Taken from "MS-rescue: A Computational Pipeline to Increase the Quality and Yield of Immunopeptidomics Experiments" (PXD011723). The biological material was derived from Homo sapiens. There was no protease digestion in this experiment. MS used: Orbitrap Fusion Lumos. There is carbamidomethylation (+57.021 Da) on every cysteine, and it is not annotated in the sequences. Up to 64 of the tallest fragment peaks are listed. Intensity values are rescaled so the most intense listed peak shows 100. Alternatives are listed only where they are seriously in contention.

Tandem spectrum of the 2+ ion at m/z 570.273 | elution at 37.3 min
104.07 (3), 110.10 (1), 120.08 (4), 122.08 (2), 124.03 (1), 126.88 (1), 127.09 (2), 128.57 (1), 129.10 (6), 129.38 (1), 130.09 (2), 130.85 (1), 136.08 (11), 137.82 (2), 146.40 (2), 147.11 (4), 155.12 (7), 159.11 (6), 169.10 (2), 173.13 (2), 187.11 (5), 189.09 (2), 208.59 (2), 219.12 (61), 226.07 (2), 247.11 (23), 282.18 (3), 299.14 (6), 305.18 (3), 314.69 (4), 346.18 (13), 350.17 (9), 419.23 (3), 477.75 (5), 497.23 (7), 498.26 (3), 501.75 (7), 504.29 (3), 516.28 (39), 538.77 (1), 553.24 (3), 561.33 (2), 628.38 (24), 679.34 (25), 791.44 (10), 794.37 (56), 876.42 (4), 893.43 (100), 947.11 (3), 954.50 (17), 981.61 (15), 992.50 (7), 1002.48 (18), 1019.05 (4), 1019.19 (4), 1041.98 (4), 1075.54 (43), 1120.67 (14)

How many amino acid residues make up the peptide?
10 residues.

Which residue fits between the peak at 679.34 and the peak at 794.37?
The gap comes to 115.03. The residue that fits is aspartate (D), residue mass 115.03.

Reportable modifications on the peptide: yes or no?
Yes, this peptide has oxidation on M1.

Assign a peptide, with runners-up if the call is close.
#1 M(+15.99)VVDYPNSAK (0.99)

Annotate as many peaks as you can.
y1 at 147.11; y3 at 305.18; y4 at 419.23; y5 at 516.28; y6 at 679.34; y7 at 794.37; y8 at 893.43; y9 at 992.50; b2 at 247.11; b3 at 346.18; y1-H2O at 129.10; y1-NH3 at 130.09; y5-H2O at 498.26; y8-NH3 at 876.42; b3-CH4SO at 282.18; a2 at 219.12; imm Y at 136.08

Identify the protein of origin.
18S rRNA (guanine-N(7))-methyltransferase (BUD23, O43709), residues 187 to 196.

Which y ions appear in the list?
y1, y3, y4, y5, y6, y7, y8 and y9.

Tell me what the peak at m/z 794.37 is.
At m/z 794.37 the ion is y7, which denotes the last 7 residues (DYPNSAK), charge 1+.